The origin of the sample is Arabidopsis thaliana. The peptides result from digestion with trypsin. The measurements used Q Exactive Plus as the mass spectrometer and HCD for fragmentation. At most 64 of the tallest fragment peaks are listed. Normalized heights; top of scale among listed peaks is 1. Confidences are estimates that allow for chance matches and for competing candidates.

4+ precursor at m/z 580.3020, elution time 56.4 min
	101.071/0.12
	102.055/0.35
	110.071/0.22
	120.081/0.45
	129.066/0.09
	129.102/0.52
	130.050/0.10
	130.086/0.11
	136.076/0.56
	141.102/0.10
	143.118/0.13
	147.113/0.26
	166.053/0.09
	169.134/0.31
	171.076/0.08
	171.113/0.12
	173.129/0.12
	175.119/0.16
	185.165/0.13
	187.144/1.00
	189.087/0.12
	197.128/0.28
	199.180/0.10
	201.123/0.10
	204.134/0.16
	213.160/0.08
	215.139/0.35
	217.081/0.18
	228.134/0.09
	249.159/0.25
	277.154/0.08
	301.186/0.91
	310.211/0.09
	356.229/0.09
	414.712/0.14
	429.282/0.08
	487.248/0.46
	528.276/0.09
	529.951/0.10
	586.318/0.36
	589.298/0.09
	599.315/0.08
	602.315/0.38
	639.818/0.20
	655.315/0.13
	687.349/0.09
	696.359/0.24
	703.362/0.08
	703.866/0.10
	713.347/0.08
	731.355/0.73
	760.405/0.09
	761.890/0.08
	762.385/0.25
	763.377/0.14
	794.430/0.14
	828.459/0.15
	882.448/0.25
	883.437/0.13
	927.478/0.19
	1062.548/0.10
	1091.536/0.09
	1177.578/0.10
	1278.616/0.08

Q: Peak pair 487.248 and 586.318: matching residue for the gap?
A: Between the peaks lies a gap of 99.070, matching valine (V), for which the residue mass is 99.068.

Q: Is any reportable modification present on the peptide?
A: Yes. What should be reported: a diglycine remnant of ubiquitin on K15.

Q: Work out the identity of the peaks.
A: 147.113 = y1, 204.134 = y2, 301.186 = y3, 487.248 = y5, 586.318 = y6, 828.459 = y7, 1062.548 = y9, 1177.578 = y10, 589.298 = y10^2, 1278.616 = y11, 639.818 = y11^2, 696.359 = y12^2, 794.430 = y14^2, 529.951 = y14^3, 602.315 = b6, 731.355 = b7, 414.712 = b8^2, 927.478 = b9, 129.102 = y1-H2O, 130.086 = y1-NH3, 687.349 = y12-H2O^2, 141.102 = b3-H2O^2, 713.347 = b7-H2O, 703.362 = a7, 143.118 = internal-IG-CO, 169.134 = internal-PV-CO, 171.076 = internal-ST-H2O, 171.113 = internal-IG, 185.165 = internal-VI-CO, 187.144 = internal-IT-CO, 189.087 = internal-ST, 197.128 = internal-PV, 213.160 = internal-VI, 215.139 = internal-IT, 217.081 = internal-TD, 310.211 = internal-PVI, 528.276 = internal-K[GG]VGE, 102.055 = E immonium, 120.081 = F immonium

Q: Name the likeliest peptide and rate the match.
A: KIGSTDEPVITDSFK[GG]VGEPGK
Match confidence: confident, 99%

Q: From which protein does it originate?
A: Patellin-1 (PATL1, Q56WK6), residues 531 to 551; number of other genes with the same peptide: 3.